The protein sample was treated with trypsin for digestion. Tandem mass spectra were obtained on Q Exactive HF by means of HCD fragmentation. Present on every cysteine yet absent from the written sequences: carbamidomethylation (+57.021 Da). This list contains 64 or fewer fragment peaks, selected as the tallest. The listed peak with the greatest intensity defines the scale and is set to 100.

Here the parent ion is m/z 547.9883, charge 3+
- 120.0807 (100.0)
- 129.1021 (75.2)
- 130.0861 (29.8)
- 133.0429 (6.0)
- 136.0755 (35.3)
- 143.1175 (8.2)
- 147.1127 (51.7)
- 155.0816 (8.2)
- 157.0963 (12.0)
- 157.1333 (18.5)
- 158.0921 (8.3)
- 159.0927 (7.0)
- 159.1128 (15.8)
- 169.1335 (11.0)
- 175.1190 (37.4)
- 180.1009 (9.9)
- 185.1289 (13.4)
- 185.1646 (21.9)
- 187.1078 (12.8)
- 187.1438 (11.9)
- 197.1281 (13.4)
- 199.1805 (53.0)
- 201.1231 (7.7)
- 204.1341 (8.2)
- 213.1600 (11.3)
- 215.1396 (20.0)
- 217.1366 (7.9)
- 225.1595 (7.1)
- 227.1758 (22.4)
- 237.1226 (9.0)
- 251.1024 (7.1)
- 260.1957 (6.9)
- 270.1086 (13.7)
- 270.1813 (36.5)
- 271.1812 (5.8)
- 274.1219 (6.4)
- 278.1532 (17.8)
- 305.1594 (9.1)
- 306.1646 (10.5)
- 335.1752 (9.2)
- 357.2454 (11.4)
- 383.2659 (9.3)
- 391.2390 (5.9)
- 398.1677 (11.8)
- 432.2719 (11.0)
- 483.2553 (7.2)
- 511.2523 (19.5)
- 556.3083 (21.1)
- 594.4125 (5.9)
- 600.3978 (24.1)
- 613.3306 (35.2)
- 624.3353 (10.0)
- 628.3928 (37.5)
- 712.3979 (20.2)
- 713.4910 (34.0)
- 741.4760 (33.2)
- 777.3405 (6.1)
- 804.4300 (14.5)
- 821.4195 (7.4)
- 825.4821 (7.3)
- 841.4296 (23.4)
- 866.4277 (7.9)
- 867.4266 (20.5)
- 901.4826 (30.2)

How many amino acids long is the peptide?
14 residues in total.

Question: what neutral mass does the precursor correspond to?
1640.943 Da [(m/z − 1.00728) × 3].

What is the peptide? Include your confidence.
FKRPVIPGDQLIMK (confidence 0.99)

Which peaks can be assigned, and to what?
Imm-F 120.0807; y_1-18 129.1021; y_1 147.1127; b_5 628.3928; b_6 741.4760; y_8 901.4826; y_1-17 130.0861; a_5 600.3978; PGDQL internal 511.2523; y_2 278.1532; y_7 804.4300; PGD internal 270.1086; PGDQ internal 398.1677; b_3 432.2719; PGDQLI internal 624.3353; y_3 391.2390

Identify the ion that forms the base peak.
The peak at m/z 120.0807 is Imm-F: the immonium ion of phenylalanine.

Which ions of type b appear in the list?
b3, b5 and b6.